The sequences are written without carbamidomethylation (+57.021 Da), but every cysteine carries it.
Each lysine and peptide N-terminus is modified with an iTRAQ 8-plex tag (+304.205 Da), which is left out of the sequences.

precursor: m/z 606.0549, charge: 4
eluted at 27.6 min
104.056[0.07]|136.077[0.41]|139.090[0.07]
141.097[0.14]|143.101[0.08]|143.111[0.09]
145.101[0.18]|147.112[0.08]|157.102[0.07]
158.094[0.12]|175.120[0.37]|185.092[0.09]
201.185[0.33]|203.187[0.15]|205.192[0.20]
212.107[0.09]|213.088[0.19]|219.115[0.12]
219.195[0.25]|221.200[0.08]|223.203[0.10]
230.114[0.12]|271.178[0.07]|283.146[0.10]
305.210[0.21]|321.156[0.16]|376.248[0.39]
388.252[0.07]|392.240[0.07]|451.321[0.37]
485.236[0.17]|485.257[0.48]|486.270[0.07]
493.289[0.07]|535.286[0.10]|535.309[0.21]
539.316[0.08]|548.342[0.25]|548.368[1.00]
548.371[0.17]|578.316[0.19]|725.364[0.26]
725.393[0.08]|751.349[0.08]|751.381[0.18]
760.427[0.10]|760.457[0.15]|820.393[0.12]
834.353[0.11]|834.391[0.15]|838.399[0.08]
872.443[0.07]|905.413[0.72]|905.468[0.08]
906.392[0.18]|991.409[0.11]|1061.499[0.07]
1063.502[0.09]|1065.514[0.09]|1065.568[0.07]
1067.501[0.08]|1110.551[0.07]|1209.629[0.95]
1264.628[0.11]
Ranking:
* TESESTSGATQFMPDPK, 90%
Elemental formula: C89[13C]14H165N25[15N]2O37S | Theoretical neutral mass: 2420.1991 Da | Error: -3.5 ppm | Share of listed intensity explained: 12% | Organism: Felis catus | Observed mass: 2420.190 Da
What each peak is: 451.32 y_1; 535.31 b_2; 751.38 b_4; 548.37 y_2; 760.46 y_4; 820.39 b_5-H2O; 1065.51 b_8-H2O; 838.40 b_5; 104.06 immonium M

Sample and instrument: The biological material was derived from Felis catus. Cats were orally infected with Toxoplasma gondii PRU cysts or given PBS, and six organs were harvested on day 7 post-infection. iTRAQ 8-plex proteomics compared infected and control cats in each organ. The protein sample was treated with trypsin for digestion. Spectra were acquired on TripleTOF 5600.